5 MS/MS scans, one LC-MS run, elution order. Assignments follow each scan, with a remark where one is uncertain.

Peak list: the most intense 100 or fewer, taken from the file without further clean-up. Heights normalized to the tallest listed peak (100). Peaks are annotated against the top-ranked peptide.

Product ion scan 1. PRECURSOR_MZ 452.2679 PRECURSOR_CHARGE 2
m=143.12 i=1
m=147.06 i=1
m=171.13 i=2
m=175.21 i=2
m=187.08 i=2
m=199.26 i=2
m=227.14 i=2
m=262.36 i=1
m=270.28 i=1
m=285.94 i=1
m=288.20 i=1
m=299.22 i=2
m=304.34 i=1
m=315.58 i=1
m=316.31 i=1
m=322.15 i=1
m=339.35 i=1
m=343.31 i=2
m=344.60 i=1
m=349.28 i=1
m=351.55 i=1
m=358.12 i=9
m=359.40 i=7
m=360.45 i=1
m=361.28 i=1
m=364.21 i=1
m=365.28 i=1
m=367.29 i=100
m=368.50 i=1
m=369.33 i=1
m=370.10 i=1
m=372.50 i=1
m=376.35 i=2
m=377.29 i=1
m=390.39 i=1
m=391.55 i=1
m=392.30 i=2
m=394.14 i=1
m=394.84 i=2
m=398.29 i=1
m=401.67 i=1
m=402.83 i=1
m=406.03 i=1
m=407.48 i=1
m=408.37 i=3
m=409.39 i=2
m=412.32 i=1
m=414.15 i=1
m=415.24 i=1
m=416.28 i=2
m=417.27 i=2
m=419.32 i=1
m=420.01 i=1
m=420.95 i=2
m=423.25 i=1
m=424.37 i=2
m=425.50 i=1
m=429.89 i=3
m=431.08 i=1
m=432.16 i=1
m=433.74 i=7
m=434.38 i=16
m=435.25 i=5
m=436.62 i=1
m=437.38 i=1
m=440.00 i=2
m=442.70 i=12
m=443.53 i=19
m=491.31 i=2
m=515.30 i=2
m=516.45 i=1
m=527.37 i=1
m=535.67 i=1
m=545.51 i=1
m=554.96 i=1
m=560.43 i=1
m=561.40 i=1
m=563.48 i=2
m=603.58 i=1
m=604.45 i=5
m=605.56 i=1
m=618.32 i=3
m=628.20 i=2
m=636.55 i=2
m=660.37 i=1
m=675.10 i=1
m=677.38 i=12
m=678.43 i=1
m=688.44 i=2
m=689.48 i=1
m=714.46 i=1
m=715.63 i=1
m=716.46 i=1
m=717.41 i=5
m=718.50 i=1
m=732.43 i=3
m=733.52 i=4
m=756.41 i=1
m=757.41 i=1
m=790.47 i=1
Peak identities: no ion series assigned
Sequence: no reliable match

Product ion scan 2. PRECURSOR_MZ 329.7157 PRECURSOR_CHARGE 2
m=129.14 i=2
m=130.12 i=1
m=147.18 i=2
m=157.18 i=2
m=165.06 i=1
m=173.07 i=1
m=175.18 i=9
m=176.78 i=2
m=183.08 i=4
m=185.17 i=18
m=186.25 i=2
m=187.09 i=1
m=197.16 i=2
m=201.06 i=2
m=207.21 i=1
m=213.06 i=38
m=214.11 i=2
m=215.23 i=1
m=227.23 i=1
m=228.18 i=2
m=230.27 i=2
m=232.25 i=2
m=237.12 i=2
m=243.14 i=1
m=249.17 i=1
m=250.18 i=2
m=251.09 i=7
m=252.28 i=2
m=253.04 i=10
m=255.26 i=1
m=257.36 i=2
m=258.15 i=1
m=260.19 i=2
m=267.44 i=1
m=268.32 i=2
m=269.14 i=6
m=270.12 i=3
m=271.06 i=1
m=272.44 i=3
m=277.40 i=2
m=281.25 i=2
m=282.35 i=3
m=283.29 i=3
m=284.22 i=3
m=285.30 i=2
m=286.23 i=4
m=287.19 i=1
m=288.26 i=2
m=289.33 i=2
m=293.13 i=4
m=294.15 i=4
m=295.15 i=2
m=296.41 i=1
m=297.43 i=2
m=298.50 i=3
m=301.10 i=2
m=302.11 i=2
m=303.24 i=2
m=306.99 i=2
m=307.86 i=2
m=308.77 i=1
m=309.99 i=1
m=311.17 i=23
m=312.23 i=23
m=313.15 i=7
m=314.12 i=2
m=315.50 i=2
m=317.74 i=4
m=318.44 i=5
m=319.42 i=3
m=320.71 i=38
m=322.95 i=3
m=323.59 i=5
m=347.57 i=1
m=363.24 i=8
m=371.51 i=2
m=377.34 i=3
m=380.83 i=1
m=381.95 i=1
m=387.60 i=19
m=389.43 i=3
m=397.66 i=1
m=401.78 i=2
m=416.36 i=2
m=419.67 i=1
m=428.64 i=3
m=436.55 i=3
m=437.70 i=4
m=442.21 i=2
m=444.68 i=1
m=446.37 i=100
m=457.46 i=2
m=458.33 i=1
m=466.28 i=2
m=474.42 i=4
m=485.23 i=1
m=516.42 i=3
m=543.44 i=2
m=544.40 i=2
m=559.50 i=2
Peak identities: no ion series assigned
Sequence: unassigned

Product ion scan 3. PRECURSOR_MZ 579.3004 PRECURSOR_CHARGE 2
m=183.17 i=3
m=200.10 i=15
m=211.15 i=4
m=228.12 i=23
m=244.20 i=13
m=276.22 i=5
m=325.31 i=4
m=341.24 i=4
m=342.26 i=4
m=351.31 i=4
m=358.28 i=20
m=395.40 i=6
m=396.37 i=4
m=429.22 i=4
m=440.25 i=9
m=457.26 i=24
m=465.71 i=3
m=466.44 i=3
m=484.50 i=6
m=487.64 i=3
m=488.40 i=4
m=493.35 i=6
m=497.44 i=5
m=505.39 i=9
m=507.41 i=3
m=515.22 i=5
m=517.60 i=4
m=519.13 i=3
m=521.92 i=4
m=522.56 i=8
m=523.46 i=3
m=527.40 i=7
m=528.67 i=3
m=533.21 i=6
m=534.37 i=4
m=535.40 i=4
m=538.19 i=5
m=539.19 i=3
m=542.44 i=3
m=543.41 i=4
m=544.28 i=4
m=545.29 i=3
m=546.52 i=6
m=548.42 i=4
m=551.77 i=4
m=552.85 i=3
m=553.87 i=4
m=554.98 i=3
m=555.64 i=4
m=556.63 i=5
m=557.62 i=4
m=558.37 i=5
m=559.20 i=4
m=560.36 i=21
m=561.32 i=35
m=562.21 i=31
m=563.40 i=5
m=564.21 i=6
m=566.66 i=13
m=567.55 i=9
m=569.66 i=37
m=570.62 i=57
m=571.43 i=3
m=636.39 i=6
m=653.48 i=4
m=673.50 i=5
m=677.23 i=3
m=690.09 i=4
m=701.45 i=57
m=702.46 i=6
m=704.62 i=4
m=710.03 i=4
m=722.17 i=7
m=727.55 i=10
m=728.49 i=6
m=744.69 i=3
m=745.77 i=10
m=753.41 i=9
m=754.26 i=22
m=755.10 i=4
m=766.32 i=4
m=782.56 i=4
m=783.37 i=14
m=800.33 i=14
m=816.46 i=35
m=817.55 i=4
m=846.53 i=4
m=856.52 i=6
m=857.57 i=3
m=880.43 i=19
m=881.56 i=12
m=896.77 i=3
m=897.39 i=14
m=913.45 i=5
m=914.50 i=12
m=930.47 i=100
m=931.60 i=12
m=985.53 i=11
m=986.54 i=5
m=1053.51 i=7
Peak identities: 244.20 y2 +PK | 358.28 y3 +N | 701.45 y6 +ITE | 457.26 b4 | 800.33 b7 +ITE | 914.50 b8 +N | 341.24 y3-NH3 | 440.25 b4-NH3 | 653.48 b6-H2O | 783.37 b7-NH3 | 897.39 b8-NH3 | 570.62 p-H2O^2 | 702.46 y6+i
Sequence: DNARITENPK
Confidence: probable

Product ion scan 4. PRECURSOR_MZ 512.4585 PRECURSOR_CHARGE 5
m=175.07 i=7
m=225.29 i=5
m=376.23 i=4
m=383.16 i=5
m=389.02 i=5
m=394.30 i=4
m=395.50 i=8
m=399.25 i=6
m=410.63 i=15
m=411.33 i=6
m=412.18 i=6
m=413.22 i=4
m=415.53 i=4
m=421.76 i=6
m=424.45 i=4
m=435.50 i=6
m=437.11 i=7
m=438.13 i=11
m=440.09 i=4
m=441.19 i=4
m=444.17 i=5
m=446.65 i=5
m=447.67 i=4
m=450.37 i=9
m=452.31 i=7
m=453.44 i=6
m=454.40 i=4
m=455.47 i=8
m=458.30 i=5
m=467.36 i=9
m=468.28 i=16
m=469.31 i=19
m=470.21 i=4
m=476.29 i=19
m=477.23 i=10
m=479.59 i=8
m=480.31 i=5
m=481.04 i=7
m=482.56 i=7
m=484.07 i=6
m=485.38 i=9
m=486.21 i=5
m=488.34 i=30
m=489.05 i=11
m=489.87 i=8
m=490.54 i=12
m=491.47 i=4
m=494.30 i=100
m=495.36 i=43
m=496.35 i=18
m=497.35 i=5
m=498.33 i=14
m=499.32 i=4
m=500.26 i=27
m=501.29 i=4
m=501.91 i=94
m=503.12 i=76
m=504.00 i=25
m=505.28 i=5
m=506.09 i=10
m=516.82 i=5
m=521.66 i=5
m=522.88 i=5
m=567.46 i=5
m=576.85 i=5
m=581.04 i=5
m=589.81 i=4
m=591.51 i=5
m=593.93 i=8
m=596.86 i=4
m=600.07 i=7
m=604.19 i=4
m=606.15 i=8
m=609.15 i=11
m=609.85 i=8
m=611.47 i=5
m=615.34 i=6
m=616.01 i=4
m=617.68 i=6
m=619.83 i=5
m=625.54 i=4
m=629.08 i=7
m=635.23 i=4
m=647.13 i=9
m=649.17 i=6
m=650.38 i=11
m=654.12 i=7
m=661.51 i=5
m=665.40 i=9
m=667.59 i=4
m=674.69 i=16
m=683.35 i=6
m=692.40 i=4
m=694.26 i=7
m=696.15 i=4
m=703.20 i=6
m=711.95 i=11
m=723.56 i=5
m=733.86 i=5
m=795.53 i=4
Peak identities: no ion series assigned
Sequence: none found

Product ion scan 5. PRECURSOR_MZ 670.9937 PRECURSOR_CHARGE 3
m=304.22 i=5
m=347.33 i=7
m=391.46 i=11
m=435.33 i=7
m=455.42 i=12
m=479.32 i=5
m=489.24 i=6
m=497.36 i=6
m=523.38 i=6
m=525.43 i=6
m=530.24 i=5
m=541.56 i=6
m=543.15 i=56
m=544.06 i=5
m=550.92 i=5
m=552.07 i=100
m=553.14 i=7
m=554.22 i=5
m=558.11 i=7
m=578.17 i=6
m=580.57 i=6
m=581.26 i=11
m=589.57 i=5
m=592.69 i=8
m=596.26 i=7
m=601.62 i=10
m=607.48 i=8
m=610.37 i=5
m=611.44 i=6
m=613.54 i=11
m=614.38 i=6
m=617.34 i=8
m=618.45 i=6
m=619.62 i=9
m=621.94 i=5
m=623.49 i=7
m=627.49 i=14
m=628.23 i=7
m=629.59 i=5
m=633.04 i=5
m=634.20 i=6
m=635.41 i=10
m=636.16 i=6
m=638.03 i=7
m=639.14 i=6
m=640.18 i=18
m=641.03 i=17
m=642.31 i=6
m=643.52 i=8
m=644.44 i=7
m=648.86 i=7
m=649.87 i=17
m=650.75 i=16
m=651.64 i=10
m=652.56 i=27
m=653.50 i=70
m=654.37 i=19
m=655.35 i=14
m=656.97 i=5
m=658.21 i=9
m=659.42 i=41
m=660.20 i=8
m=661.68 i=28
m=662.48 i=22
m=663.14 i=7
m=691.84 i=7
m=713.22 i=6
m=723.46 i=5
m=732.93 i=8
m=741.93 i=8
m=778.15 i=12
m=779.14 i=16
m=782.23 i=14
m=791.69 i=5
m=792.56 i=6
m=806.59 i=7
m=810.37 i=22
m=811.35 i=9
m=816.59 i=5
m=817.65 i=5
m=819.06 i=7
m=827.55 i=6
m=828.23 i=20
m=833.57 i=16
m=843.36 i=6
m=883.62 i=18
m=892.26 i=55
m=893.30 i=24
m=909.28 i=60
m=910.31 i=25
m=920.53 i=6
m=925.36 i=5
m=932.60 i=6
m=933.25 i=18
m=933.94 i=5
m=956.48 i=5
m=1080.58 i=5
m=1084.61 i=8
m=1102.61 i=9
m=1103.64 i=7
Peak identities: no ion series assigned
Sequence: not identified

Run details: Species: Magallana gigas. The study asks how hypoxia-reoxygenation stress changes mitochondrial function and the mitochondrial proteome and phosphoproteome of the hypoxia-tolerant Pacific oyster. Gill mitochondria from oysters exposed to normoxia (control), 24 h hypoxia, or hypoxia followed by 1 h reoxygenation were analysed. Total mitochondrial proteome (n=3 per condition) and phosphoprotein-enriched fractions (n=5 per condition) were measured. Recorded for this sample: material: gill mitochondria. The peptides come from proteins digested with trypsin. Precursor fragmentation: CID. MS2 resolution: low (0.5 m/z tolerance).